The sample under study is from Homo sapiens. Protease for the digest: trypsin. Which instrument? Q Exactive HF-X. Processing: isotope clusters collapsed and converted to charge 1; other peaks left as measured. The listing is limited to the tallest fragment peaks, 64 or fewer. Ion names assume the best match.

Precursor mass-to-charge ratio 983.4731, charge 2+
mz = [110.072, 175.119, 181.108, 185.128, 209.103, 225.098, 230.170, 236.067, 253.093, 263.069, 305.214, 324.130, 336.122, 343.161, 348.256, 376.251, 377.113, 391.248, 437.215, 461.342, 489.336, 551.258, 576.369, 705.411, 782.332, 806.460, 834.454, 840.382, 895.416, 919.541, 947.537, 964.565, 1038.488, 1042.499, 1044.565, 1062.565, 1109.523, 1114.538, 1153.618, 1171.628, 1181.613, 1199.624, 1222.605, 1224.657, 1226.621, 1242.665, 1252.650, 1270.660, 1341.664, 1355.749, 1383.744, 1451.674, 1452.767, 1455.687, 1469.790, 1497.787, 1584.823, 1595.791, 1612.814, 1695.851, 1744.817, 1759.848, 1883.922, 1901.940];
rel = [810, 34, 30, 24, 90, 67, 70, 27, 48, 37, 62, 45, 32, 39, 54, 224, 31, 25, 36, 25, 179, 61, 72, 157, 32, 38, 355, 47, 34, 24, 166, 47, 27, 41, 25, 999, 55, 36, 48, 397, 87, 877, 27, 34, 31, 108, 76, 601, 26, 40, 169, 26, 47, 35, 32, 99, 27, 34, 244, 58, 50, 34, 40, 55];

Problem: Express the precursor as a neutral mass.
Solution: The calculation (m/z − 1.00728) × 2 returns 1964.932 Da.

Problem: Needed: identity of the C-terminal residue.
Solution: S, serine.

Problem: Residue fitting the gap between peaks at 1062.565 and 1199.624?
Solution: They sit 137.059 apart, and that matches histidine (H) (residue mass 137.059).

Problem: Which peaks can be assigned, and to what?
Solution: 376.251 -> b1, 489.336 -> b2, 576.369 -> b3, 705.411 -> b4, 834.454 -> b5, 947.537 -> b6, 1062.565 -> b7, 1199.624 -> b8, 1270.660 -> b9, 1383.744 -> b10, 1497.787 -> b11, 1612.814 -> b12, 1759.848 -> b13, 336.122 -> y3-H2O, 840.382 -> y8-CH4SO, 1181.613 -> b8-H2O, 1252.650 -> b9-H2O, 1595.791 -> b12-NH3, 1695.851 -> b13-CH4SO, 348.256 -> a1, 461.342 -> a2, 806.460 -> a5, 919.541 -> a6, 1171.628 -> a8, 1242.665 -> a9, 1355.749 -> a10, 1469.790 -> a11, 1584.823 -> a12, 181.108 -> int(HA-CO), 185.128 -> int(AL), 209.103 -> int(HA), 225.098 -> int(DH-CO), 253.093 -> int(DH), 263.069 -> int(DM[Oxidation]), 324.130 -> int(DHA), 343.161 -> int(LND), 377.113 -> int(NDM[Oxidation]), 437.215 -> int(LDHA), 110.072 -> immonium H, 305.214 -> tag ion

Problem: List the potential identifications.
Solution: [TMTpro]-AISEELDHALNDM[Oxidation]TS
Certainty: 0.99

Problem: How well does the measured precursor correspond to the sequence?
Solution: The m/z calculates to 983.4734, so the error is -0.3 ppm.

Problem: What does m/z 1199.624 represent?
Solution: Identity of m/z 1199.624: b8 - the first 8 residues (AISEELDH), charge 1+.